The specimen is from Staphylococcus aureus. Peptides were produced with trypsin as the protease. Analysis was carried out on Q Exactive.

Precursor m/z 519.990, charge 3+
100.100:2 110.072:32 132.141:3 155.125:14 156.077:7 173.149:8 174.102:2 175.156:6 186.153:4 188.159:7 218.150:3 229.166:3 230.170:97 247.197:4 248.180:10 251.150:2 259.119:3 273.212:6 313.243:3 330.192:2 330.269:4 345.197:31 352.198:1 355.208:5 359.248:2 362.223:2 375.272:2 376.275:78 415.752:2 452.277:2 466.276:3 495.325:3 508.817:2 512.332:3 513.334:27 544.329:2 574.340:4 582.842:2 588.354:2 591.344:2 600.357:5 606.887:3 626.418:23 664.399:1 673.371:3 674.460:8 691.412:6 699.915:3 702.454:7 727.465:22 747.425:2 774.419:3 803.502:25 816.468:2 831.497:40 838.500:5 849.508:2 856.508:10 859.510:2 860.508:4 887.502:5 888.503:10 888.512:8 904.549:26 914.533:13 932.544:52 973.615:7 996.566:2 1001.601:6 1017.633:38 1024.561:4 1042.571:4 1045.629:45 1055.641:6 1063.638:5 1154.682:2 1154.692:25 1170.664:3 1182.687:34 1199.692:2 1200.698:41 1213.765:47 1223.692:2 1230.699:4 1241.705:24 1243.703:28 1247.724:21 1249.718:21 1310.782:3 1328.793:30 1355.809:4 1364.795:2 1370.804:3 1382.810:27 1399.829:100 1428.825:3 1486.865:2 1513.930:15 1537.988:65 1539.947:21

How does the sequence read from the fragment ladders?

The 3+ precursor ion, m/z 519.990, has neutral mass 1556.948 Da.

y-ion ladder, read starting at the C-terminus, from H2O plus a proton (19.018):
y1 376.275: +357.257 = K(+229.16)
y2 513.334: +137.059 = H
y3 626.418: +113.084 = L/I
y4 727.465: +101.047 = T
y5 856.508: +129.043 = E
y6 1213.765: +357.257 = K(+229.16)
From: last y ion; to: whole peptide (MH+); difference: 344.19 = D with the terminal +229.16

Reading the b ions from the N-terminus, with a proton (1.007) as the start:
b1 345.197: +344.190 = D with the terminal +229.16
b2 702.454: +357.257 = K(+229.16)
b3 831.497: +129.043 = E
b4 932.544: +101.047 = T
b5 1045.629: +113.085 = L/I
b6 1182.687: +137.058 = H
Last b -> MH+ - H2O (whole peptide): 357.26 = K(+229.16)

It matches (+229.16)-DK(+229.16)ETLHK(+229.16), which is 1556.949 Da by calculation. Note that the steps do not separate L from I.

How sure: 0.99
Peak identities: immonium H (110.07) | cleaved tag (230.17) | b1 (345.20) | internal-TLH (352.20) | y1-NH3 (359.25) | y1 (376.28) | y2-H2O (495.33) | y2 (513.33) | b6-H2O^2 (582.84) | internal-K(+229.16)ET (588.35) | y3 (626.42) | a2 (674.46) | b2 (702.45) | y4 (727.47) | a3 (803.50) | b3 (831.50) | y5-H2O (838.50) | y5 (856.51) | a4 (904.55) | b4-H2O (914.53) | b4 (932.54) | a5 (1017.63) | b5 (1045.63) | a6 (1154.69) | b6 (1182.69) | y6 (1213.77)